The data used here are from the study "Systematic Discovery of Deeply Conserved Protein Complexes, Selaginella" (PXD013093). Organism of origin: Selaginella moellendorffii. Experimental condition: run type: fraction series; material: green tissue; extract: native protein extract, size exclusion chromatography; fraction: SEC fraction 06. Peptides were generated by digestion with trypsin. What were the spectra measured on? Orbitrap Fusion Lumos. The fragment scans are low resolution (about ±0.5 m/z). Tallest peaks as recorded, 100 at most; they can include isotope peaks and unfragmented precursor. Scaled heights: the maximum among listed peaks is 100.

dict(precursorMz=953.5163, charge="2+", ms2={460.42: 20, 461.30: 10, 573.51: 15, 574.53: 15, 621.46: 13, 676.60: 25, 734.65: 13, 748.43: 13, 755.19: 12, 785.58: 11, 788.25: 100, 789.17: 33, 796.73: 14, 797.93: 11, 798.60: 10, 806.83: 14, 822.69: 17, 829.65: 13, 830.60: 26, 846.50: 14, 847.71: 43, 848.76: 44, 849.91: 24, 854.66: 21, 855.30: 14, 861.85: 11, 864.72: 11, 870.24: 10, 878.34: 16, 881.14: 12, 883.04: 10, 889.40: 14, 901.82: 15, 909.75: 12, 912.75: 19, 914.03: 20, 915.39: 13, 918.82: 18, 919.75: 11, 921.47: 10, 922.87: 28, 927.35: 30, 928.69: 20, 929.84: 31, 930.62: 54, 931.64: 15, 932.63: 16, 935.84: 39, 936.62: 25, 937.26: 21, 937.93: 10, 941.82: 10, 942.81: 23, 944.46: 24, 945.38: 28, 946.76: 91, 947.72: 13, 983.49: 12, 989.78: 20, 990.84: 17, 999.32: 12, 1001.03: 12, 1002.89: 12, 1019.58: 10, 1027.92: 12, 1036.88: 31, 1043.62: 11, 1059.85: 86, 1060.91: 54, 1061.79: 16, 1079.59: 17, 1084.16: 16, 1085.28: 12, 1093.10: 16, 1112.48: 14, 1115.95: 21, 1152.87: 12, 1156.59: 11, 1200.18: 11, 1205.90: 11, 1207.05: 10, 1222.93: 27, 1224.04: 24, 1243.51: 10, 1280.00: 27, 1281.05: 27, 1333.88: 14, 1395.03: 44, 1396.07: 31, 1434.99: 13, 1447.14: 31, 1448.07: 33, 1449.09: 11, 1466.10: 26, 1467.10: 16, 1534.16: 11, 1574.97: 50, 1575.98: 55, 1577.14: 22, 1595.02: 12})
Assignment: VVLEADGYLPYLLSPEK, probability 99%
Mods: none
Molecular formula: C90H140N18O27
Calculated mass: 1905.0135 Da
Bonds covered: 11 of 16
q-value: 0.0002
Residues the ladder does not order: P10-L12, P15-K17
Ion assignments:
* 460.42 = y4
* 573.51 = y5
* 829.65 = b8-H2O
* 847.71 = b8
* 854.66 = y15(2+)
* 942.81 = b9-H2O
* 946.76 = y8
* 947.72 = y8+i
* 1059.85 = y9
* 1060.91 = y9+i
* 1205.90 = y10-NH3
* 1207.05 = y10-NH3+i
* 1222.93 = y10
* 1224.04 = y10+i
* 1280.00 = y11
* 1281.05 = y11+i
* 1333.88 = b12
* 1395.03 = y12
* 1396.07 = y12+i
* 1447.14 = b13
* 1466.10 = y13
* 1467.10 = y13+i
* 1534.16 = b14
* 1595.02 = y14